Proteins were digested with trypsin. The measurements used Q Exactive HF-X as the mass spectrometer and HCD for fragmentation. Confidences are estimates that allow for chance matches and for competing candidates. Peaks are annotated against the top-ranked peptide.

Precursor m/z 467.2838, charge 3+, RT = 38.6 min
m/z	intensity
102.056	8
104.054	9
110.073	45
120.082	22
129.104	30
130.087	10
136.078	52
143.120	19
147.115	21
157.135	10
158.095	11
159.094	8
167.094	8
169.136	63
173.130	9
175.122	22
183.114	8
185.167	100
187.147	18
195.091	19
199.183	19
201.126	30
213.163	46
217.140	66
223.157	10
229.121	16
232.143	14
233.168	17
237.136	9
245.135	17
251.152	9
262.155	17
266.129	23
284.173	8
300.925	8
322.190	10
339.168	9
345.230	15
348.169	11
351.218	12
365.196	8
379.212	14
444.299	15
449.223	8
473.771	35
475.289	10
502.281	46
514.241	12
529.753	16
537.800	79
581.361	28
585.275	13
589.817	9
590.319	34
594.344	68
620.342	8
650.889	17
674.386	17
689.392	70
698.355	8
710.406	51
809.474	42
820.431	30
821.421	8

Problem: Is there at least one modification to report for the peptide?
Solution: No modifications to list.

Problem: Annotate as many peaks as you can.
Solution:
175.122 y1 +R
232.143 y2 +G
345.230 y3 +I
444.299 y4 +V
581.361 y5 +H
710.406 y6 +E
809.474 y7 +V
473.771 y8(2+) +H
502.281 y9(2+) +G
537.800 y10(2+) +A
594.344 y11(2+) +I
650.889 y12(2+) +L
213.163 b2 +VL
158.095 y1-NH3
185.167 a2
167.094 internal GH-CO
195.091 internal GH
201.126 internal VE-CO
229.121 internal VE
237.136 internal HV
266.129 internal AGH
365.196 internal AGHV
379.212 internal IAGH
102.056 imm(E)
110.073 imm(H)

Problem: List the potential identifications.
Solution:
* VLIAGHVEHVIGR	0.99

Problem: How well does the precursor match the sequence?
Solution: m/z (calc) = 467.2771; error = +14.3 ppm.

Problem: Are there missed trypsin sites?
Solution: There are none.